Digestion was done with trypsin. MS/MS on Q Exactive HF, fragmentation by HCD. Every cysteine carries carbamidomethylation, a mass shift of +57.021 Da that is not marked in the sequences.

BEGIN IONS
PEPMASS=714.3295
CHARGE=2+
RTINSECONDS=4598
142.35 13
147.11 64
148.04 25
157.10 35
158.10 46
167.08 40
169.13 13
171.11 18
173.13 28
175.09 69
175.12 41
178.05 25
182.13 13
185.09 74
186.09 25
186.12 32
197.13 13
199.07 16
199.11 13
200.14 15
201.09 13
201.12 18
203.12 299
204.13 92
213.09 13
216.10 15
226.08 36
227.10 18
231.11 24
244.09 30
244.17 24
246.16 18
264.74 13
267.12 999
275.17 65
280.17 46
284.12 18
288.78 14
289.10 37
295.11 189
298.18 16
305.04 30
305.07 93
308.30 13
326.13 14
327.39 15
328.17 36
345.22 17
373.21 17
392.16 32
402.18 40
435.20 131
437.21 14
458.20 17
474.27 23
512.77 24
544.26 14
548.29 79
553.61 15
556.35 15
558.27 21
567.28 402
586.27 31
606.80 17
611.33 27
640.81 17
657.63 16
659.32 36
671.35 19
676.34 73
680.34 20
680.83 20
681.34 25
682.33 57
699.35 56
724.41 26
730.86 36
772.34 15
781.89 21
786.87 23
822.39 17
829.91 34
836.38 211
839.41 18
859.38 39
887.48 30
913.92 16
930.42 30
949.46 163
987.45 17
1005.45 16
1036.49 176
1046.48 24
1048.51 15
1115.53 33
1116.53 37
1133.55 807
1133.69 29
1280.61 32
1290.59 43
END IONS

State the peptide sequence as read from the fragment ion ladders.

The precursor ion at m/z 714.3295 carries charge 2+, so its neutral mass is 1426.644 Da.

Here is the y series, read from the C-terminus and starting from water plus a proton (19.018):
y1 147.11: +128.09 = K
y2 204.13: +57.02 = G
y3 275.17: +71.04 = A
y4 435.20: +160.03 = C(+57.02)
y5 548.29: +113.09 = L/I
y6 676.34: +128.05 = Q
y7 836.38: +160.04 = C(+57.02)
y8 949.46: +113.08 = L/I
y9 1036.49: +87.03 = S
y10 1133.55: +97.06 = P
y11 1280.61: +147.06 = F
Between the last y ion and the whole peptide (MH+): 147.04 = M(+15.99)

b series | from N-terminus | start H+ (1.007):
b2 295.11: +294.10 = a gap (could be F + M(+15.99), or M + Y, in either order)
b3 392.16: +97.05 = P

With a calculated mass of 1426.641 Da, M[Oxidation]FPSLCQLCAGK is the matched peptide. The ladders do not distinguish L from I.

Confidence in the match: 0.99
Peak identities:
y1+	147.11
int PS-CO	157.10
int PS-H2O	167.08
int SL-CO	173.13
int PS	185.09
y2-H2O+	186.12
int SL	201.12
y2+	204.13
b2-CH4SO+	231.11
a2+	267.12
y3+	275.17
int PSL-H2O	280.17
int CQ	289.10
b2+	295.11
int PSL	298.18
b3-CH4SO+	328.17
b3+	392.16
int LCQ	402.18
y4+	435.20
int PSLC	458.20
y5+	548.29
y10-H2O++	558.27
y10++	567.28
int PSLCQ	586.27
y11++	640.81
y6-NH3+	659.32
y6+	676.34
parent-CH4SO++	682.33
int PSLCQL	699.35
y7+	836.38
y8+	949.46
y9+	1036.49
y10-H2O+	1115.53
y10-NH3+	1116.53
y10+	1133.55
y11+	1280.61